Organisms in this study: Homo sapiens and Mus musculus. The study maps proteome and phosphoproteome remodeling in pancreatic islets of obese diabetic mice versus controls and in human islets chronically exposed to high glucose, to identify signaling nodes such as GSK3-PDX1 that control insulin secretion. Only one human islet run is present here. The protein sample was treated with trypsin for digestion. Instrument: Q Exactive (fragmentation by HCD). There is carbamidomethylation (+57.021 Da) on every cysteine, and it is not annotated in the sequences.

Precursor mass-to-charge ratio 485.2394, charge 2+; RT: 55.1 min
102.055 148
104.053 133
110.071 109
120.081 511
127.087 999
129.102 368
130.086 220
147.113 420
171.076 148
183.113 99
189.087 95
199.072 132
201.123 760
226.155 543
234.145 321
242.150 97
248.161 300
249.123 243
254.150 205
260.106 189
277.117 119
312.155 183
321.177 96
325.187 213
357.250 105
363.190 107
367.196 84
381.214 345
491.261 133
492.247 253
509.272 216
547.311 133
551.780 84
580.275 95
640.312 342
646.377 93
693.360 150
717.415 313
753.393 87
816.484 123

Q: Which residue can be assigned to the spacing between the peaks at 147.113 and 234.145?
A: Difference 87.032, in line with serine (S) (residue mass 87.032).

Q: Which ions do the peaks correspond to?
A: 147.113 is y(1), 234.145 is y(2), 321.177 is y(3), 580.275 is y(5), 693.360 is y(6), 277.117 is b(2), 129.102 is y(1)-18, 130.086 is y(1)-17, 249.123 is a(2), 102.055 is immonium E, 120.081 is immonium F

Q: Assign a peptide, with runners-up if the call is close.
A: {"FEICVSSK": 0.90}
Further peaks fit a co-eluting peptide: ESLMQFSK, 2+, precursor 485.24. Ions: 381.214 is y(3), 509.272 is y(4), 640.312 is y(5), 753.393 is y(6)